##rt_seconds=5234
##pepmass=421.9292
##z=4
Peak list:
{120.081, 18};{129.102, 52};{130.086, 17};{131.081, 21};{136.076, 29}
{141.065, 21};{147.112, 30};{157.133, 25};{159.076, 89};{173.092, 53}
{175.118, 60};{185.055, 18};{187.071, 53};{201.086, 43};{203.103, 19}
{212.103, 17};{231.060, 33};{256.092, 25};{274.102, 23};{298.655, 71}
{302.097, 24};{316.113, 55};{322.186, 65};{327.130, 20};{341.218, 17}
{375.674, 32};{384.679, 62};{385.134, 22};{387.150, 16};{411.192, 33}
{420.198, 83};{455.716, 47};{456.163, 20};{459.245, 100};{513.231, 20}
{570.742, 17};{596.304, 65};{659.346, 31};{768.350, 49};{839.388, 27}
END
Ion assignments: 120.081 is imm. F, 131.081 is internal-AS-CO, 141.065 is internal-AS-H2O, 159.076 is internal-AS, 173.092 is a(2), 175.118 is y(1), 187.071 is internal-DA, 201.086 is b(2), 231.060 is internal-DD, 256.092 is internal-DAS-H2O, 274.102 is internal-DAS, 298.655 is y(4)²⁺, 302.097 is internal-ADD, 316.113 is b(3), 322.186 is y(2), 375.674 is y(6)-H2O²⁺, 384.679 is y(6)²⁺, 387.150 is b(4), 411.192 is y(7)-H2O²⁺, 420.198 is y(7)²⁺, 455.716 is y(8)²⁺, 459.245 is y(3), 513.231 is y(9)²⁺, 570.742 is y(10)²⁺, 596.304 is y(4), 768.350 is y(6), 839.388 is y(7)
Shortlist:
* AEDASADDAAGDHHFR	0.99
Modified residues: none
Chemical formula: C68H97N23O28
Calculated monoisotopic mass: 1683.6873 Da
Precursor error: +0.2 ppm
Matched intensity: 79%
From protein: SERPINE1 mRNA-binding protein 1 isoform X1 (serbp1a, F1Q5Q3)
Protein's organism: Danio rerio

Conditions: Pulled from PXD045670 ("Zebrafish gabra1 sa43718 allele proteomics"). Sampled organism(s): Danio rerio. The sample: material: whole brain homogenate. The proteins were cleaved with trypsin. The mass spectrometer was Q Exactive.